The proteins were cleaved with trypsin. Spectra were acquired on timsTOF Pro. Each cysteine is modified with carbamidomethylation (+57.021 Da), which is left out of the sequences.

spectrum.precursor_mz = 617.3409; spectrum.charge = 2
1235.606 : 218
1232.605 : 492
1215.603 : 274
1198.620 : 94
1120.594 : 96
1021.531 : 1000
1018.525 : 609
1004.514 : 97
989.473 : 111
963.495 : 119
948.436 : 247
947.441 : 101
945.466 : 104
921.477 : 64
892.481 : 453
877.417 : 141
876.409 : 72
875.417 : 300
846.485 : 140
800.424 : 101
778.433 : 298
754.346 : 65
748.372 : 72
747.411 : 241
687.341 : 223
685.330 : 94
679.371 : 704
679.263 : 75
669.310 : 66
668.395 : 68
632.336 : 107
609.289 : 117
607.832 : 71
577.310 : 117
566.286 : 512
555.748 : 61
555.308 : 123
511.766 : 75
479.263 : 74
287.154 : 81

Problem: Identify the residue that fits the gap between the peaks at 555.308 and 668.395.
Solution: For a gap of 113.087, the match is leucine or isoleucine (L/I), with residue mass 113.084.

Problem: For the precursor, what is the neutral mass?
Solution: The calculation (m/z − 1.00728) × 2 returns 1232.667 Da.

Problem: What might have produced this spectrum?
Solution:
* IVENVISGQFK	confident

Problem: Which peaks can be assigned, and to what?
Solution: 479.263 (y4), 566.286 (y5 +S), 679.371 (y6 +I), 778.433 (y7 +V), 892.481 (y8 +N), 1021.531 (y9 +E), 1120.594 (y10 +V), 555.308 (b5), 668.395 (b6 +I), 1004.514 (y9-NH3)

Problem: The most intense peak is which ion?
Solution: The identity of the m/z 1021.531 peak is y9: the last 9 residues (ENVISGQFK), charge 1+.

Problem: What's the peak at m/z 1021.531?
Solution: m/z: 1021.531 | Ion: y9 | Description: the last 9 residues (ENVISGQFK), charge 1+

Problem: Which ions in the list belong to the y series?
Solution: y4, y5, y6, y7, y8, y9 and y10.